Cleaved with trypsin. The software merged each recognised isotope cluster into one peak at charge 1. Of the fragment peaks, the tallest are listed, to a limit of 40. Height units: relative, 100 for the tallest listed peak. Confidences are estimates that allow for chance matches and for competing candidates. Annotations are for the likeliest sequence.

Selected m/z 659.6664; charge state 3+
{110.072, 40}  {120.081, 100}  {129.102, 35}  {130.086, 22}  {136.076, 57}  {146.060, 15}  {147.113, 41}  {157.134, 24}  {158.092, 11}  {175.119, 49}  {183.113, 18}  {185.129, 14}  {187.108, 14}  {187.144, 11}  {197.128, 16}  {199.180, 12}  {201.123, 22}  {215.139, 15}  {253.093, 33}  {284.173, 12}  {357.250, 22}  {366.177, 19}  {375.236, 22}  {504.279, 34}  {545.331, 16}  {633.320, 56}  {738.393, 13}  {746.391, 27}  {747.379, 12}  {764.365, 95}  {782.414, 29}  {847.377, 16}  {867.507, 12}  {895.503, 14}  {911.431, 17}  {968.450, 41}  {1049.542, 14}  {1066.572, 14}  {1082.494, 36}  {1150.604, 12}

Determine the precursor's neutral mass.
It is 1975.977 Da, since (m/z − 1.00728) × 3 gives that value.

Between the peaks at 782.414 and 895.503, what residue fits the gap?
The separation is 113.089, consistent with leucine or isoleucine (L/I) at residue mass 113.084.

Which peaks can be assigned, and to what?
y1	175.12
y3	375.24
y4	504.28
y5	633.32
y6	764.37
y7	911.43
y8	968.45
y9	1082.49
b7	782.41
b8	895.50
b10	1066.57
y1-NH3	158.09
b10-NH3	1049.54
a8	867.51
int. SL-H2O	183.11
int. TL-CO	187.14
int. TL-H2O	197.13
int. SL	201.12
int. TL	215.14
immonium F	120.08

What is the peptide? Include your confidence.
* QTRPPTTLNGFMEESLR (0.99)